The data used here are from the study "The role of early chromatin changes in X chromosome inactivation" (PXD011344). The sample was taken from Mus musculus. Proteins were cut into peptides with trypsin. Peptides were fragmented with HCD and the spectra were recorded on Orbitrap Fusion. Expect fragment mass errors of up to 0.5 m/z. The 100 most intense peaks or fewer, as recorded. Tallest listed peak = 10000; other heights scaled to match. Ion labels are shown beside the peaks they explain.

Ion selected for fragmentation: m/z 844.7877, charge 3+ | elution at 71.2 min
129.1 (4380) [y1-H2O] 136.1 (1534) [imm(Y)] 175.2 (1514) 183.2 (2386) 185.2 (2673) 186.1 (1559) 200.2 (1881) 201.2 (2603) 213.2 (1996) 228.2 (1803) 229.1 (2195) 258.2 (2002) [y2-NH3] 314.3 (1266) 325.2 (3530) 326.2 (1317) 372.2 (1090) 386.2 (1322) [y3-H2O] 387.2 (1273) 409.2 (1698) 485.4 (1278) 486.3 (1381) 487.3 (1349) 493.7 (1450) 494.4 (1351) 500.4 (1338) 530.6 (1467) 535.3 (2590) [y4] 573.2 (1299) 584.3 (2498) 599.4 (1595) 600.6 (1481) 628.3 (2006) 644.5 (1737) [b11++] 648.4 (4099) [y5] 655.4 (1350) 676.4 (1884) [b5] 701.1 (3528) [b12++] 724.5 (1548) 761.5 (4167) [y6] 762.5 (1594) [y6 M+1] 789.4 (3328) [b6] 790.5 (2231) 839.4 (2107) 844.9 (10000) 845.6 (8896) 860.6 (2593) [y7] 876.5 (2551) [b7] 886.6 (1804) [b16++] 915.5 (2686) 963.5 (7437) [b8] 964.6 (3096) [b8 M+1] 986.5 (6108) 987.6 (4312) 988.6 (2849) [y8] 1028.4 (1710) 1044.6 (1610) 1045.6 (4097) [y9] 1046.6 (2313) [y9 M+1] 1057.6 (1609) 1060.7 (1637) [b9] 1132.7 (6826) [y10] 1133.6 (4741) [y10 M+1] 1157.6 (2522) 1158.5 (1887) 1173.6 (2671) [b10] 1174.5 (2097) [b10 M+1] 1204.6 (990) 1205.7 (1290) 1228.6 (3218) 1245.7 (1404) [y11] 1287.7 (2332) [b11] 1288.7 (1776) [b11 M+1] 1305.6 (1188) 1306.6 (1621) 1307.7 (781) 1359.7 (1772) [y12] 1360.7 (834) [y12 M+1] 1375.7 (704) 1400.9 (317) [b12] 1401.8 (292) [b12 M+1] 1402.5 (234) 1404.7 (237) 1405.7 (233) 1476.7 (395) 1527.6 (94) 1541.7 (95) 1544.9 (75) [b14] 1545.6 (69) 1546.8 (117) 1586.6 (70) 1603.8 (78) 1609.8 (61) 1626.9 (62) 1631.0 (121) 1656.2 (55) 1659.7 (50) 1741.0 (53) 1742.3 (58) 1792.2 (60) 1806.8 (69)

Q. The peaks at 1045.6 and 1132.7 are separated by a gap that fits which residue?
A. The difference is 87.1, which corresponds to serine (S), residue mass 87.0.

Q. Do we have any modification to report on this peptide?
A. No, nothing to report.

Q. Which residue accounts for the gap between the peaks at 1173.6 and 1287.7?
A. The gap is 114.1, which matches asparagine (N), residue mass 114.0.

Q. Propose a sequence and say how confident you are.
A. LYRNEISSPINISGQVILMEQK
Certainty: confident